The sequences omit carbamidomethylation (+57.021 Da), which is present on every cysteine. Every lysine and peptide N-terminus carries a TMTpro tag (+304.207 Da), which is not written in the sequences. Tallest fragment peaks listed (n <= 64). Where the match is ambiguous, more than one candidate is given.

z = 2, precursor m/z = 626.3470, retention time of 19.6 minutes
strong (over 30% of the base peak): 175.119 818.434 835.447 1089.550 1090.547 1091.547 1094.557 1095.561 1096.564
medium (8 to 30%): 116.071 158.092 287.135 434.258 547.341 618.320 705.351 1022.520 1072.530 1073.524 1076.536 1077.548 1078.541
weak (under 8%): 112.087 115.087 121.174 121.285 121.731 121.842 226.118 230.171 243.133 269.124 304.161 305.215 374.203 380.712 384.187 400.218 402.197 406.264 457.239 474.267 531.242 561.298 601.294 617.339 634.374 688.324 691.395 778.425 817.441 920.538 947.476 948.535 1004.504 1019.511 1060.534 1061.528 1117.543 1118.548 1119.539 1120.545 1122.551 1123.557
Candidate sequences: {"ELSGSGLER": "99%"}
Molecular formula: C46[13C]7H91N13[15N]2O19
Share of listed intensity explained: 31%
Bonds covered: 8 of 8
Species: Homo sapiens
What each peak is:
175.119: y1
818.434: y8
835.447: b6
434.258: b1
705.351: y7
547.341: b2
287.135: y2-NH3
158.092: y1-NH3
618.320: y6
691.395: b4
948.535: b7
634.374: b3
778.425: b5
112.087: immonium R-NH3
617.339: precursor-H2O^2
920.538: a7
817.441: b6-H2O
474.267: y4
688.324: y7-NH3
304.161: y2
561.298: y5
601.294: y6-NH3
305.215: intact tag
406.264: a1
457.239: y4-NH3
400.218: y3-NH3

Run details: Sample origin: Homo sapiens. Sample details: material: cells. Digestion was done with trypsin. Acquired with HCD fragmentation.